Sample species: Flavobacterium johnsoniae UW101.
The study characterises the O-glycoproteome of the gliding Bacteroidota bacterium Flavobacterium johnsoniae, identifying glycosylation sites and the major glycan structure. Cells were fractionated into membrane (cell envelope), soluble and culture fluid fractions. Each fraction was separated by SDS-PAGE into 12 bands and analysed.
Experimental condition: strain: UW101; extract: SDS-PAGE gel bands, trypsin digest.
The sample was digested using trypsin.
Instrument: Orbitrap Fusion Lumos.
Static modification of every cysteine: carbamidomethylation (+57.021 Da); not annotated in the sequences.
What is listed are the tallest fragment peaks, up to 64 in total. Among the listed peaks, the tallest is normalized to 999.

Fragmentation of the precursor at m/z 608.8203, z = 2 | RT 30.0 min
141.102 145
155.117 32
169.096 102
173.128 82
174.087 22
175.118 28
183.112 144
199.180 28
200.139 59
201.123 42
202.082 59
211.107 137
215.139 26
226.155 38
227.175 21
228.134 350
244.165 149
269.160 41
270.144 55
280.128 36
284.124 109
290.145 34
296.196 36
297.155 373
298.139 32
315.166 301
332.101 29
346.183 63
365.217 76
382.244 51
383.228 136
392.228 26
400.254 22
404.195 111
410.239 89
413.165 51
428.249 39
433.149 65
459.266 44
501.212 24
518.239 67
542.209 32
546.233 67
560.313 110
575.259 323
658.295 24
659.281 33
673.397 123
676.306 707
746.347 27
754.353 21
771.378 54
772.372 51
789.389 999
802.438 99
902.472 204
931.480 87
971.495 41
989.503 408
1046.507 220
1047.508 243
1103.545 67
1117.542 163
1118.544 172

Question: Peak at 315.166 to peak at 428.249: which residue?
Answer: That is a gap of 113.083, so it matches leucine or isoleucine (L/I) (residue mass 113.084).

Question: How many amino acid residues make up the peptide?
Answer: Length: 11 residues.

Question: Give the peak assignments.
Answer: [(173.128, "int SI-CO"), (174.087, "int NS-CO"), (183.112, "int SI-H2O"), (199.180, "int IL-CO"), (200.139, "a2"), (201.123, "int SI"), (202.082, "int NS"), (211.107, "b2-NH3"), (215.139, "int LT"), (226.155, "y2-H2O"), (227.175, "int IL"), (228.134, "b2"), (244.165, "y2"), (297.155, "b3-H2O"), (298.139, "b3-NH3"), (315.166, "b3"), (332.101, "int GNC"), (400.254, "a4"), (404.195, "y3"), (410.239, "b4-H2O"), (428.249, "b4"), (433.149, "int TGNC"), (501.212, "y4-NH3"), (518.239, "y4"), (575.259, "y5"), (658.295, "y6-H2O"), (659.281, "y6-NH3"), (676.306, "y6"), (771.378, "y7-H2O"), (789.389, "y7"), (902.472, "y8"), (971.495, "y9-H2O"), (989.503, "y9"), (1103.545, "y10")]

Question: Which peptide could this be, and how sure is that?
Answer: LNSILTGNCPK
Confidence in the match: confident
Also possible: none